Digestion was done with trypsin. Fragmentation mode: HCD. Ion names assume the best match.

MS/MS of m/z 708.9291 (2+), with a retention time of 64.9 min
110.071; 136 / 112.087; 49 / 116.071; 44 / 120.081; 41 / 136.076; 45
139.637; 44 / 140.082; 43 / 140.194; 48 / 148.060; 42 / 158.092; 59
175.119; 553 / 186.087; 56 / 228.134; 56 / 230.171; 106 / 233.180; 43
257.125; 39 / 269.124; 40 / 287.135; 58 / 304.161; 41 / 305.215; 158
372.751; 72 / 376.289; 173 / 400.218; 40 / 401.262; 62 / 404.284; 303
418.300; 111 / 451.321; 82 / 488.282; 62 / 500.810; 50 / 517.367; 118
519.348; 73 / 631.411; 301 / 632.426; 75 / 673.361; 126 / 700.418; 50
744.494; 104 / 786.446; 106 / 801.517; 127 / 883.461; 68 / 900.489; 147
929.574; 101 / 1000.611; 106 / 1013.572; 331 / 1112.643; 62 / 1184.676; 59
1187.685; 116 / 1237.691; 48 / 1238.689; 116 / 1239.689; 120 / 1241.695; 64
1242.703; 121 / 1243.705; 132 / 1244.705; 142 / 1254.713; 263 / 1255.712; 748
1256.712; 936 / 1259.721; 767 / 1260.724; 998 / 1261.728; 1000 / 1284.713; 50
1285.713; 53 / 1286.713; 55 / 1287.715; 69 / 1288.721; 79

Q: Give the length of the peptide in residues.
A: It contains 10 residues.

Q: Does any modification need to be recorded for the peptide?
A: Yes, it is modified: a TMTpro tag on the N-terminus.

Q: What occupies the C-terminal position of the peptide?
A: R, that is, arginine.

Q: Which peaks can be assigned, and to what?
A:
ion	m/z
y(1)	175.12
y(2)	304.16
y(4)	488.28
y(6)	673.36
y(7)	786.45
y(8)	900.49
y(9)	1013.57
b(1)	404.28
b(2)	517.37
b(3)	631.41
b(4)	744.49
b(5)	801.52
b(6)	929.57
b(7)	1000.61
y(1)-NH3	158.09
y(2)-NH3	287.14
y(3)-NH3	400.22
y(8)-NH3	883.46
a(1)	376.29
prec-NH3++	700.42
int GQA	257.13
immonium R-NH3	112.09
cleaved tag	305.22

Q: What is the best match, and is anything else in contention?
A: [TMTpro]-VLNLGQALER
Estimated confidence: very strong

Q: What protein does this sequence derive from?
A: THO complex subunit 2 (THOC2, Q8NI27), residues 1137 to 1146.

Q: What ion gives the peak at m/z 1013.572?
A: What appears at m/z 1013.572 is y(9), namely the last 9 residues (LNLGQALER), charge 1+.

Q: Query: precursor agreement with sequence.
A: +1.1 ppm, based on a calculated m/z of 708.9283.